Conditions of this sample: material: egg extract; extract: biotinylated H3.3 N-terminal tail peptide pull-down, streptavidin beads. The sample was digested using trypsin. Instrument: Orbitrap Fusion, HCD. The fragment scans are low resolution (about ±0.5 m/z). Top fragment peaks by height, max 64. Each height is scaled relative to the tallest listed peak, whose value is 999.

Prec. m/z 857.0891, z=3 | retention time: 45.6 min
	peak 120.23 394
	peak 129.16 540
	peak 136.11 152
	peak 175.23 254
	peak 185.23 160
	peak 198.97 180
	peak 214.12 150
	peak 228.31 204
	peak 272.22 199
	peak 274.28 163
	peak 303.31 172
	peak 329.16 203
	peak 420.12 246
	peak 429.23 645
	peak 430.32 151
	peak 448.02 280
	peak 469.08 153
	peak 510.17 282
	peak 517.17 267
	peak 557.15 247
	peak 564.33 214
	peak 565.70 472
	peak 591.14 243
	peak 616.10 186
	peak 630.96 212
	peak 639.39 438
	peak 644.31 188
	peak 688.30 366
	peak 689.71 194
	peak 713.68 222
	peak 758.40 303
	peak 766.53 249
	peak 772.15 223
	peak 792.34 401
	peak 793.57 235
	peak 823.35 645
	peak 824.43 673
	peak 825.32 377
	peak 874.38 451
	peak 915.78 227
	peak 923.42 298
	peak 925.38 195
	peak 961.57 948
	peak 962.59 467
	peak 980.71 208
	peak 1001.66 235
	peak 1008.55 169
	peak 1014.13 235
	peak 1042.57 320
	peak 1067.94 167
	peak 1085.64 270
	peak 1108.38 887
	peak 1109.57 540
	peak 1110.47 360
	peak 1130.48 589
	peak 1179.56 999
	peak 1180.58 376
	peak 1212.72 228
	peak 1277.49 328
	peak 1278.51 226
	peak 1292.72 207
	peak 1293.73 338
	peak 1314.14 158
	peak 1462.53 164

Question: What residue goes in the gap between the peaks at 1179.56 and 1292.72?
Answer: Measured gap 113.16 versus residue mass 113.08: a match to leucine or isoleucine (L/I).

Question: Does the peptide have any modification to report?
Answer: No modifications to list.

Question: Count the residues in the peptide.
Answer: Number of residues: 23.

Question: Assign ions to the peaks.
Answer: 688.30 [y6], 874.38 [y8], 961.57 [y9], 1108.38 [y10], 1179.56 [y11], 1292.72 [y12], 1042.57 [y19++], 1130.48 [b10], 565.70 [b10++], 1277.49 [b11], 639.39 [b11++], 469.08 [b4-NH3], 329.16 [a3], 962.59 [y9 iso1], 1109.57 [y10 iso1], 1180.58 [y11 iso1], 1278.51 [b11 iso1]

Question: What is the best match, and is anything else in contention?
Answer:
1. KVEEDDTANQFIAFSGEGQSLRK (0.99)

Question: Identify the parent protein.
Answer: Ubiquitin recognition factor in ER-associated degradation protein 1 (ufd1.L, Q6INJ6), residues 280 to 302.